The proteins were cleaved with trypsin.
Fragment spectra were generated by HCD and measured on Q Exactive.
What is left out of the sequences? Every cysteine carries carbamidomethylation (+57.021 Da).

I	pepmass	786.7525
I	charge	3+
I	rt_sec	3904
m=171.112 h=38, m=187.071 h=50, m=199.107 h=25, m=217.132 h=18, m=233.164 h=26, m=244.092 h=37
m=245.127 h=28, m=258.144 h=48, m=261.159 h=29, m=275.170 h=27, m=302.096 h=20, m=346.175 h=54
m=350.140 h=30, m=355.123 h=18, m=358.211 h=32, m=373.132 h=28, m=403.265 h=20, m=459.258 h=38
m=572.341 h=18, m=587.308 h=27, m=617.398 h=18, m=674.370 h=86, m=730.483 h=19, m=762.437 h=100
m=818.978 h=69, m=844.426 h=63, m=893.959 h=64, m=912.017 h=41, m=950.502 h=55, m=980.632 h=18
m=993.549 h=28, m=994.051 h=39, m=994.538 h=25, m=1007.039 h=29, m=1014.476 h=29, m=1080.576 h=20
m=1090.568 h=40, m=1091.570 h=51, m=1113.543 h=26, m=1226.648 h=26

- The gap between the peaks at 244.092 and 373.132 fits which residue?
  The match is glutamate (E): gap 129.040, residue mass 129.043.

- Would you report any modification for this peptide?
  Negative.

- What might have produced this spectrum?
  ADGEYWLGLQNMHLLTLKQK
ID confidence: probable
Lower-ranked matches: none

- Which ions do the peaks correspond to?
    187.071 b2+
  244.092 b3+
  258.144 y2-NH3+
  275.170 y2+
  302.096 internal DGE
  355.123 b4-H2O+
  373.132 b4+
  403.265 y3+
  617.398 y5+
  730.483 y6+
  762.437 y13++
  818.978 y14++
  912.017 y15++
  993.549 y16++
  994.051 y16++ iso1

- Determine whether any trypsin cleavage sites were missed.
  After K18; 1 in total.

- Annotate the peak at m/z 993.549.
  The signal at m/z 993.549 is annotated y16++: the last 16 residues (YWLGLQNMHLLTLKQK), charge 2+.

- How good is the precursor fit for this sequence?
  Theoretical m/z = 786.7473, thus error = +6.6 ppm.